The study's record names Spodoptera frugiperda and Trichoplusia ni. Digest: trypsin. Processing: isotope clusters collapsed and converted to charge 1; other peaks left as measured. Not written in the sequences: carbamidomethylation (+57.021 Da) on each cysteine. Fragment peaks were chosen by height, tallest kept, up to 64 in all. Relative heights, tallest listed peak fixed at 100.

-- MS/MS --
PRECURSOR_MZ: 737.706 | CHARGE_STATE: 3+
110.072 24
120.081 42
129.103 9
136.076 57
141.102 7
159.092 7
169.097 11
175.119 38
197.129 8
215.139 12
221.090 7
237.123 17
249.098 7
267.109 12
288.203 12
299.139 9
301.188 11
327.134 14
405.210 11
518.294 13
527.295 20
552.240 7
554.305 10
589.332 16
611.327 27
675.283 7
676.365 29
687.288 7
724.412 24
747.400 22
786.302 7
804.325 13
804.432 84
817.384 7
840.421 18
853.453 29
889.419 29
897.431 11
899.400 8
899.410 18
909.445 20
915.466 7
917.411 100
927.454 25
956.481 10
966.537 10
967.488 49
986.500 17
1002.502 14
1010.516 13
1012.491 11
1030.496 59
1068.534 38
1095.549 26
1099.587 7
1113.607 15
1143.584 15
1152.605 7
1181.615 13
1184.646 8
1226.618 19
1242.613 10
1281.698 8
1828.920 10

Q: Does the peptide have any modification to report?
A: Modifications to report: none.

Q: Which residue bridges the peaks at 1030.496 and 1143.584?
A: The separation is 113.088, consistent with leucine or isoleucine (L/I) at residue mass 113.084.

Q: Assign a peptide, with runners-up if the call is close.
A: {"EHVHGDELILTYGASAITER": "99%"}

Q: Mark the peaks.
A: y1 (175.119), y3 (405.210), y4 (518.294), y5 (589.332), y6 (676.365), y7 (747.400), y9 (967.488), y10 (1068.534), y11 (1181.615), b2 (267.109), b6 (675.283), b7 (804.325), b8 (917.411), b9 (1030.496), b10 (1143.584), y17-NH3 (1828.920), b2-H2O (249.098), b8-H2O (899.400), b9-H2O (1012.491), b11-H2O (1226.618), a8 (889.419), a9 (1002.502), int(LT-H2O) (197.129), int(LT) (215.139), imm H (110.072), imm Y (136.076)